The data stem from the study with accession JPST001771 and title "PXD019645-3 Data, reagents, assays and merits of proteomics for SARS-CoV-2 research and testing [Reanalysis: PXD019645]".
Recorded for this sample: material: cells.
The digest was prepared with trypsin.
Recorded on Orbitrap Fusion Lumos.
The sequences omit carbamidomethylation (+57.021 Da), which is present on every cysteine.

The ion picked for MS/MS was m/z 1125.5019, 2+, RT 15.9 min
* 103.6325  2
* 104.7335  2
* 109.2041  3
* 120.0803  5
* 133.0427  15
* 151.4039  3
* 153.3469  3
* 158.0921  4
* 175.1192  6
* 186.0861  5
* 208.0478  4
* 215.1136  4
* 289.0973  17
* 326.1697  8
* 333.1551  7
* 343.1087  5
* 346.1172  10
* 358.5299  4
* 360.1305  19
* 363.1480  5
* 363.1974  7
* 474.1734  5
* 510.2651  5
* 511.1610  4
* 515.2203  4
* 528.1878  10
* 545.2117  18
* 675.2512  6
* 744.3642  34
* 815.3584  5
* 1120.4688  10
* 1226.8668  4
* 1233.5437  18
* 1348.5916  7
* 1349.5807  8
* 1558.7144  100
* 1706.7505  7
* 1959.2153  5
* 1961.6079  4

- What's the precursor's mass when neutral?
  The value is 2248.989 Da, the product of (m/z − 1.00728) and 2.

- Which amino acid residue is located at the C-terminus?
  Arginine [R].

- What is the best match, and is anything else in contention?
  NACQAFPLDLCTDSFFTSR
Probability correct: 0.99

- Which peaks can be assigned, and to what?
  120.08 immonium F
133.04 immonium C(cam)
158.09 a2
175.12 y1
186.09 b2
289.10 internal-CQ
326.17 internal-PLD
346.12 b3
360.13 internal-ACQ
363.20 y3
474.17 b4
510.27 y4
528.19 b5-NH3
545.21 b5
675.25 b6-NH3
744.36 y6
1120.47 y9
1233.54 y10
1558.71 y13

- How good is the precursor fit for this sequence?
  Computed m/z 1125.5013, giving +0.5 ppm error.

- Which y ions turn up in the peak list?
  y1, y3, y4, y6, y9, y10 and y13.

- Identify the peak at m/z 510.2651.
  Ion y4 is the peak at m/z 510.2651: the last 4 residues (FTSR), charge 1+.